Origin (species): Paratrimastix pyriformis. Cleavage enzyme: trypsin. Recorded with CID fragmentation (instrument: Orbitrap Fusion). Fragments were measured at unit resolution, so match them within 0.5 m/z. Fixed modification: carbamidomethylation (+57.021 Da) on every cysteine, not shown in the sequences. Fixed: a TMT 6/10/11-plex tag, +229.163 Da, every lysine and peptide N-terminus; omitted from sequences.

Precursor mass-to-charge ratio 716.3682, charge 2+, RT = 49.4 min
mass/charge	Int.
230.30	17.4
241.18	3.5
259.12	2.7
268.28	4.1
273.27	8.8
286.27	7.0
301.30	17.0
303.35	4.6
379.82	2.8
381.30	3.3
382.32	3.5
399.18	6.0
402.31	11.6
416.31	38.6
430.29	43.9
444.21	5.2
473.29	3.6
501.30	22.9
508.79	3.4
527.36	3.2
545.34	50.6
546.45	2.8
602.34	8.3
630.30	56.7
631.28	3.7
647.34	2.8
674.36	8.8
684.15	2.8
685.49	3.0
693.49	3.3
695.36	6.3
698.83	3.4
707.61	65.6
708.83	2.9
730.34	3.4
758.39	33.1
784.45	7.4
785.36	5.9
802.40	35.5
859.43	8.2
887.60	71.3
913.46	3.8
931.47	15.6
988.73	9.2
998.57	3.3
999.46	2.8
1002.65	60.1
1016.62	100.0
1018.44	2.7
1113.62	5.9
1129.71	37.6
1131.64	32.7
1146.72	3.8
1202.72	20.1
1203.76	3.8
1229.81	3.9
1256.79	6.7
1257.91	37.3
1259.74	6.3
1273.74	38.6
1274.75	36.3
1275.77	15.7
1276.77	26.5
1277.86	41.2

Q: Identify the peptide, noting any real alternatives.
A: AEAEQEELQR
Estimated confidence: near certain

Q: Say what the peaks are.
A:
mz,ion
303.35,y2
416.31,y3
545.34,y4
674.36,y5
802.40,y6
931.47,y7
1002.65,y8
1131.64,y9
301.30,b1
430.29,b2
501.30,b3
630.30,b4
758.39,b5
887.60,b6
1016.62,b7
1129.71,b8
1257.91,b9
286.27,y2-NH3
527.36,y4-H2O
784.45,y6-H2O
913.46,y7-H2O
1113.62,y9-H2O
998.57,b7-H2O
273.27,a1
402.31,a2
473.29,a3
602.34,a4
859.43,a6
707.61,precursor-H2O++
546.45,y4 isotope
631.28,b4 isotope

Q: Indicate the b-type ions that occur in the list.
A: b1, b2, b3, b4, b5, b6, b7, b8 and b9.

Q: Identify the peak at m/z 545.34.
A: m/z 545.34: y4, the last 4 residues (ELQR), charge 1+.

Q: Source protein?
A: Man1/Src1-like C-terminal domain-containing protein (PAPYR_8339, A0ABQ8UGJ0), residues 815 to 824.

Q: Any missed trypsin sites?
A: There are none.